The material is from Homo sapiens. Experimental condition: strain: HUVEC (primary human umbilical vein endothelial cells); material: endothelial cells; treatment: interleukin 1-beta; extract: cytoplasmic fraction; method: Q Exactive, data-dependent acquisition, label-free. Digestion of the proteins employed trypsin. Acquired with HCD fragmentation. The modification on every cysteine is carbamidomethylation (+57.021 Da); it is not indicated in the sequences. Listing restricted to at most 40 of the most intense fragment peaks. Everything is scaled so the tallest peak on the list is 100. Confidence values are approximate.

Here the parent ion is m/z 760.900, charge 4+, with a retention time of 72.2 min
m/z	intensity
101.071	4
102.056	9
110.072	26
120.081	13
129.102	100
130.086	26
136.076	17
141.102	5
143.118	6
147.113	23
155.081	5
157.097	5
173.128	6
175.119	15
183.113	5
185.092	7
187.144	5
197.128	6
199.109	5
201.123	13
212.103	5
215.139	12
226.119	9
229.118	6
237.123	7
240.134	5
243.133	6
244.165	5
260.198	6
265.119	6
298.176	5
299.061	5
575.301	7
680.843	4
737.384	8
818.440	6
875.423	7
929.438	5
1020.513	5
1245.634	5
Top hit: KKLEM(+15.99)DLKDLEAHIDSANKNRDEAIK, 0.90
Modified residues: oxidation on M5
Theoretical neutral mass: 3039.5659 Da
Intensity explained: 59%
Bond coverage: 7 of 25
Source protein: Myosin-9 (MYH9, P35579)
Position in protein: 1613-1638
Protein's organism: Homo sapiens
Explained peaks: 102.056 imm(E); 110.072 imm(H); 129.102 b2²⁺; 130.086 y1-NH3; 147.113 y1; 201.123 internal-DL-CO; 215.139 internal-LE-CO; 229.118 internal-DL; 243.133 internal-LE; 260.198 y2; 575.301 y5; 680.843 y12²⁺; 737.384 y13²⁺; 1245.634 y11